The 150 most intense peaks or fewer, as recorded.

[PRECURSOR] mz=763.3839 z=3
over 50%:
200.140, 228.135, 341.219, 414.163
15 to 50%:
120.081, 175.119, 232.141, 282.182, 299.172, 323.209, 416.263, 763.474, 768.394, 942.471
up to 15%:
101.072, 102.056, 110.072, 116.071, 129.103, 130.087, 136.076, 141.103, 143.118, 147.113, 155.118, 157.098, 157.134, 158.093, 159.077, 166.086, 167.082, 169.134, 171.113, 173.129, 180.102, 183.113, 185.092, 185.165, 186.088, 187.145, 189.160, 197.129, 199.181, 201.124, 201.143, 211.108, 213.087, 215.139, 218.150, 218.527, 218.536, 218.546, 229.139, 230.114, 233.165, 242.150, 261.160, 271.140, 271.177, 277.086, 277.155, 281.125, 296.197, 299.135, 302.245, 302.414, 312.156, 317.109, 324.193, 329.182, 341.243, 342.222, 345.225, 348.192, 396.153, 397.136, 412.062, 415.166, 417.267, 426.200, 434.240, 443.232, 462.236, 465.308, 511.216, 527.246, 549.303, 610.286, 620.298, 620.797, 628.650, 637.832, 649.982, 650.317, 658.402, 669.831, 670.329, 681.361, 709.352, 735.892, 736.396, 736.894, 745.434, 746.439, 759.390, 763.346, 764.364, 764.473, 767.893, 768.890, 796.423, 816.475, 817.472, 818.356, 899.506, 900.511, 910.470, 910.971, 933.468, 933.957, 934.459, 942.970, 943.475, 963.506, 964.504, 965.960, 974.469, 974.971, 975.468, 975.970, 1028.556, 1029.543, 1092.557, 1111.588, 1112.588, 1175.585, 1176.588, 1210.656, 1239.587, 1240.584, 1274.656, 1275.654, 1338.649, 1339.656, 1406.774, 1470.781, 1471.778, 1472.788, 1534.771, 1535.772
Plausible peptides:
#1 NLLPSNDPVVM[Oxidation]EM[Oxidation]ASK[GG]AIGR (99%)
Modifications: oxidation on M11, oxidation on M13 and a diglycine remnant of ubiquitin on K16; Calculated monoisotopic mass: 2287.1301 Da; Explained intensity: 69%; Protein: Serine/threonine-protein kinase mTOR (MTOR, P42345); Location: 113-132; Organism: Homo sapiens; Observed mass: 2287.130 Da
Marked peaks:
ion	m/z
imm. E	102.056
int(IG-CO)	143.118
int(PS-CO)	157.098
y(1)-NH3	158.093
int(AS)	159.077
int(PS-H2O)	167.082
int(PV-CO)	169.134
int(IG)	171.113
y(1)	175.119
int(PS)	185.092
int(PV)	197.129
a(2)	200.140
a(2) M+1	201.143
b(2)-NH3	211.108
int(DP)	213.087
b(2)	228.135
b(2) M+1	229.139
y(2)	232.141
int(AIG)	242.150
int(M[Oxidation]E)	277.086
int(PSN-H2O)	281.125
int(PVV)	296.197
int(PSN)	299.135
int(DPV)	312.156
int(SND)	317.109
b(3)-H2O	323.209
b(3)-NH3	324.193
b(3)	341.219
b(3) M+1	342.222
y(3)	345.225
int(PSND)	414.163
int(PSND) M+1	415.166
y(4)	416.263
y(4) M+1	417.267
int(NDPV)	426.200
int(PVVM[Oxidation])	443.232
int(PSNDP)	511.216
int(PSNDPV)	610.286
y(10)^2	620.298
y(10)^2 M+1	620.797
y(11)-CH4SO^2	637.832
y(17)^3	649.982
y(17)^3 M+1	650.317
y(5)	658.402
y(11)^2	669.831
y(11)^2 M+1	670.329
y(13)-CH4SO^2	735.892
y(13)-CH4SO^2 M+1	736.396
y(13)-CH4SO^2 M+2	736.894
y(6)	745.434
y(6) M+1	746.439
y(13)^2	767.893
y(13)^2 M+1	768.394
y(13)^2 M+2	768.890
y(7)	816.475
y(7) M+1	817.472
y(8)-CH4SO	899.506
y(8)-CH4SO M+1	900.511
b(9)-NH3	933.468
y(17)-CH4SO^2	942.471
y(17)-CH4SO^2 M+1	942.970
y(17)-CH4SO^2 M+2	943.475
y(8)	963.506
y(8) M+1	964.504
y(17)^2	974.469
y(17)^2 M+1	974.971
y(17)^2 M+2	975.468
y(17)^2 M+3	975.970
y(9)-CH4SO	1028.556
y(9)	1092.557
y(10)-CH4SO	1175.585
y(10)-CH4SO M+1	1176.588
y(10)	1239.587
y(10) M+1	1240.584
y(11)-CH4SO	1274.656
y(11)-CH4SO M+1	1275.654
y(11)	1338.649
y(11) M+1	1339.656
y(13)-CH4SO	1470.781
y(13)-CH4SO M+1	1471.778
y(13)-CH4SO M+2	1472.788
y(13)	1534.771
y(13) M+1	1535.772

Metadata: Biological source: Homo sapiens. The sample: strain: U2OS; material: cells; treatment: MG132 (proteasome inhibitor); dose: 10 µM; time: 4 h; medium: DMEM with 10% fetal bovine serum; extract: diGly (K-ε-GG) antibody enrichment; fraction: pool P2. The peptides come from proteins digested with trypsin. The peptide ions were fragmented by HCD; the mass spectrometer was Q Exactive.